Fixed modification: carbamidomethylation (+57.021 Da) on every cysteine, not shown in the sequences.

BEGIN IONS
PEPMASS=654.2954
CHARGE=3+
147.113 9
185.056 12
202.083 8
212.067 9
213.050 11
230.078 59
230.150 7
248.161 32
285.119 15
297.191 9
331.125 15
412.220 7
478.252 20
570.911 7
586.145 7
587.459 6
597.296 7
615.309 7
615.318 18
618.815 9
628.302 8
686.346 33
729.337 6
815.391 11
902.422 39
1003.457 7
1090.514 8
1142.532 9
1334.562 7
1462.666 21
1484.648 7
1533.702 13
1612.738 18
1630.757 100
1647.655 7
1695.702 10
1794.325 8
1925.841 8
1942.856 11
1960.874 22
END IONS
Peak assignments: 147.113 y1; 202.083 a2; 212.067 b2-H2O; 213.050 b2-NH3; 230.078 b2; 230.150 y2-H2O; 248.161 y2; 297.191 int PAK; 331.125 b3; 412.220 int PAKD; 478.252 y4; 597.296 y5-H2O; 615.309 y5; 686.346 y6; 815.391 y7; 902.422 y8; 1334.562 y12; 1462.666 y13; 1533.702 y14; 1612.738 y15-H2O; 1630.757 y15; 1695.702 b16-H2O; 1960.874 precursor
Peptide matches:
1. DNTPAKDESTSEAHTETK (0.99)
Theoretical neutral mass: 1959.8658 Da; Share of listed intensity explained: 75%; Bonds covered: 12 of 17; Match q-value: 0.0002; From protein: AMP-activated protein kinase glycogen-binding domain-containing protein (SMACR_07073, A0A8S8ZLW7); Organism: Sordaria macrospora; Neutral mass: 1959.864 Da; Stretches of unproven order: D1-N2, D7-T10, T15-E16

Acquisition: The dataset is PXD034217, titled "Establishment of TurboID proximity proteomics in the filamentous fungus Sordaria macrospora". Species of origin: Sordaria macrospora. Experimental condition: material: mycelium; medium: Sordaria Westergaard's medium with 50 nM biotin and 40 mg/L arginine; time: 4 days growth; treatment: biotin boost 10 µM, 30 min; extract: biotin affinity purification (Strep-Tactin). Proteins were cut into peptides with trypsin. Acquisition was done on Q Exactive HF. Fragment peaks have been charge-reduced to 1+ wherever their charge could be determined.